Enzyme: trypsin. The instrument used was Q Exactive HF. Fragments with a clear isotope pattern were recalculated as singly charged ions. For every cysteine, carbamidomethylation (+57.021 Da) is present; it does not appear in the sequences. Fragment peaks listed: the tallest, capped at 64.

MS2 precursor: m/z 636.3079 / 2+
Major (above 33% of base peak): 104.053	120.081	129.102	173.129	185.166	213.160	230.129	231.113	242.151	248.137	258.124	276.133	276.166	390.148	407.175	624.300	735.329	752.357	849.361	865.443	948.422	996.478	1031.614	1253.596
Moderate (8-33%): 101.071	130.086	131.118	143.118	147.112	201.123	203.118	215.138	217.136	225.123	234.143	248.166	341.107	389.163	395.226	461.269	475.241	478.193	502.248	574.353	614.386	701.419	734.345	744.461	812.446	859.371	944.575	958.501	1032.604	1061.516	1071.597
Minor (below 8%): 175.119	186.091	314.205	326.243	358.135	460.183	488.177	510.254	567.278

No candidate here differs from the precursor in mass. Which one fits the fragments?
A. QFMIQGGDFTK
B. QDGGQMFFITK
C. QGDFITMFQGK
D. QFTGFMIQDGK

Option A, QFMIQGGDFTK. Matched b and y ion counts: 10 for A, 2 for B, 2 for C and 3 for D.

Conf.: very strong
Matched peaks: 147.112 [y1], 395.226 [y3], 510.254 [y4], 567.278 [y5], 624.300 [y6], 752.357 [y7], 865.443 [y8], 996.478 [y9], 276.133 [b2], 407.175 [b3], 129.102 [y1-H2O], 130.086 [y1-NH3], 734.345 [y7-H2O], 735.329 [y7-NH3], 258.124 [b2-H2O], 389.163 [b3-H2O], 390.148 [b3-NH3], 502.248 [b4-H2O], 859.371 [b8-H2O], 101.071 [a1], 248.137 [a2], 242.151 [internal-IQ], 358.135 [internal-QGGD], 104.053 [imm. M], 120.081 [imm. F]